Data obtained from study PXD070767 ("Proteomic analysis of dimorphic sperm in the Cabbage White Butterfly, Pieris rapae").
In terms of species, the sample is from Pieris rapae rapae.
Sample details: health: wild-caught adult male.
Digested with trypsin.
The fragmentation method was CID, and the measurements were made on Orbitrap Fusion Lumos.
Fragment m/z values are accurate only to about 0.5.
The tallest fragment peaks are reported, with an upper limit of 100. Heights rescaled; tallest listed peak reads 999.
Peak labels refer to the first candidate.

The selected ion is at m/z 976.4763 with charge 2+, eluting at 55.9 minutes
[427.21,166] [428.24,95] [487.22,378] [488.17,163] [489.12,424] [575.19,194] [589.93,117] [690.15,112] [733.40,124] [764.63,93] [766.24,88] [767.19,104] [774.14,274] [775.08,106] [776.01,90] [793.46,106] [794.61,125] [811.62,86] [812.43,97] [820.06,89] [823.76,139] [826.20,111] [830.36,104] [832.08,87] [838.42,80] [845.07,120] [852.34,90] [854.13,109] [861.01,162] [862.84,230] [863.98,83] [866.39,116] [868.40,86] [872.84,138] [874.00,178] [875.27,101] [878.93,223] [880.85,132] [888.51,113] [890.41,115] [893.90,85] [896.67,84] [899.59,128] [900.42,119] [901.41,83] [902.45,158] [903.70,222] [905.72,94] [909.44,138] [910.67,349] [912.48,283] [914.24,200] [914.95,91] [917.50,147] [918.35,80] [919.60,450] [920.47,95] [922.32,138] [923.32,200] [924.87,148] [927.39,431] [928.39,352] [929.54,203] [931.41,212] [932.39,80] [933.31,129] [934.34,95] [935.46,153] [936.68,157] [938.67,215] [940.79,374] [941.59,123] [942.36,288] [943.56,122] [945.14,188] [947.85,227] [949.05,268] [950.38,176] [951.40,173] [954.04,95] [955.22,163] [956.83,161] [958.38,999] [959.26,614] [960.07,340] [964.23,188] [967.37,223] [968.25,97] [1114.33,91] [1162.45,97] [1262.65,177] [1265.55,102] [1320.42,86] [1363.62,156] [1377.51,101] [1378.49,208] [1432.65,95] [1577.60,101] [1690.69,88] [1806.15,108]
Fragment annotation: 575.19 = y5, 933.31 = y8 +NED, 1432.65 = y12, 774.14 = y13++ +N, 838.42 = y14++ +E, 1262.65 = b10, 1377.51 = b11 +D, 1577.60 = b13 +SI, 1690.69 = b14 +I, 967.37 = prec-H2O++, 934.34 = y8 isotope
Peptide call: LYENLEEKNEDSIIDK
Reliability: very high
Alternative assignments: -
Monoisotopic mass: 1950.9422 Da
Error: -2.1 ppm
Intensity explained: 9%
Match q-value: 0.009
Protein: Uncharacterized protein (A0A220K8I3)
Position in protein: 143-158
Neutral mass: 1950.938 Da